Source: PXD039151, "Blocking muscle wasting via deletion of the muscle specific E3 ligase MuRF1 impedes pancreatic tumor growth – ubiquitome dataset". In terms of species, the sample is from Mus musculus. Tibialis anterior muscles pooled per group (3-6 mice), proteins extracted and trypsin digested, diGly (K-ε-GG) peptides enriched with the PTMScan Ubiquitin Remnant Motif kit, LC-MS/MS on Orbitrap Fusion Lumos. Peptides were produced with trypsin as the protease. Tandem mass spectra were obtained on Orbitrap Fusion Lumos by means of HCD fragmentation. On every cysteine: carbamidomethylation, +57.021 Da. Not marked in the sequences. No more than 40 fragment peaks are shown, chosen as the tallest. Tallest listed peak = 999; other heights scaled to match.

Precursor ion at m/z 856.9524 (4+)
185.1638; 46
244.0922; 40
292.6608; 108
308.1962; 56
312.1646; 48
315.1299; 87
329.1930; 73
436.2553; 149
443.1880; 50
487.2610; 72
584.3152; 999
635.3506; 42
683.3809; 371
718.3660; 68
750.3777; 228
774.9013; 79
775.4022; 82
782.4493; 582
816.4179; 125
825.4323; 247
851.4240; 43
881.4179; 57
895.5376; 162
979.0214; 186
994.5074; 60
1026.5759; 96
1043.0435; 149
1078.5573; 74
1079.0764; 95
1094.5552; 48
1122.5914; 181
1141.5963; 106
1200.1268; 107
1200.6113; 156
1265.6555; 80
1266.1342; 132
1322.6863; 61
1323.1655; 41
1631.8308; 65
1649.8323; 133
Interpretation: VLSANKHGLSDPSEITPPIQAQDMIVVPSAPGR (confidence 90%)
Mods: none
Calculated monoisotopic mass: 3423.7820 Da
Mass error: -0.5 ppm
Intensity explained: 88%
Cleavages seen: 15 of 32
Measured neutral mass: 3423.780 Da
Peaks accounted for: 584.3152 is y6, 782.4493 is y8, 683.3809 is y7, 825.4323 is b16²⁺, 979.0214 is b19²⁺, 1122.5914 is b11, 895.5376 is y9, 1200.6113 is y23-H2O²⁺, 436.2553 is internal-PPIQ, 1043.0435 is b20²⁺, 1649.8323 is b16, 816.4179 is b16-H2O²⁺, 292.6608 is y6²⁺, 1200.1268 is b23²⁺, 1141.5963 is y11, 1026.5759 is y10, 315.1299 is internal-AQD, 775.4022 is b15²⁺ M+1, 1265.6555 is b24²⁺, 774.9013 is b15²⁺, 1078.5573 is b21²⁺, 329.1930 is y3, 487.2610 is y5, 718.3660 is b14²⁺, 1631.8308 is b16-H2O, 1322.6863 is y13-H2O, 308.1962 is internal-PPI, 443.1880 is internal-QAQD, 312.1646 is y3-NH3, 1094.5552 is y21-H2O²⁺, 185.1638 is a2, 635.3506 is internal-PPIQAQ, 244.0922 is internal-QD